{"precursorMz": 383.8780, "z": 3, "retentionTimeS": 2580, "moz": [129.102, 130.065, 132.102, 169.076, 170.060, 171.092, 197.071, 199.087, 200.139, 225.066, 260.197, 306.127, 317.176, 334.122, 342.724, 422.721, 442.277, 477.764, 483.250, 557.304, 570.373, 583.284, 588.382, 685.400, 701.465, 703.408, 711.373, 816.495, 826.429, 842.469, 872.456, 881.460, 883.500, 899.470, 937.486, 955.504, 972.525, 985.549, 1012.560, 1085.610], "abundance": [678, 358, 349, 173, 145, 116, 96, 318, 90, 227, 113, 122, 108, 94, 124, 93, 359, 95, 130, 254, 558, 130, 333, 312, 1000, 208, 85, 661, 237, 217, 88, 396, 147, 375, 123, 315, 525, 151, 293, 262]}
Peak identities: y1 +L = 132.102, y2 +K = 260.197, y6 = 701.465, y7 +D = 816.495, b2 +M(+15.99)W = 334.122, y6-NH3++ = 342.724, y8-NH3 = 985.549, a2 = 306.127, internal TRIA = 442.277
Top candidate: M(+15.99)WDTRIAKL - probable
Mods: oxidation on M1
Precursor mass error: +9.5 ppm
Matched intensity: 28%
Cleavages seen: 4 of 8
Organism: Homo sapiens
Precursor neutral mass: 1148.612 Da
Order not shown by the fragments: M1-W2, T4-A7

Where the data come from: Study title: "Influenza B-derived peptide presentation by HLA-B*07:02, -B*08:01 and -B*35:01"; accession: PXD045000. Sample: Homo sapiens. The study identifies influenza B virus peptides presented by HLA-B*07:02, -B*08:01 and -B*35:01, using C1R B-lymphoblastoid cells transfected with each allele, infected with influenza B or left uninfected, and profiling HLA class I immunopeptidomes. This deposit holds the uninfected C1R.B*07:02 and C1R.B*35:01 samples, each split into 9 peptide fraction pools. The sample: strain: C1R.B*35:01; material: B-lymphoblastoid cells; genotype: transfected with HLA-B*35:01; treatment: uninfected; extract: HLA class I peptides immunopurified with W6/32 antibody; fraction: pool 3. No protease was added before measurement. Instrument: Q Exactive.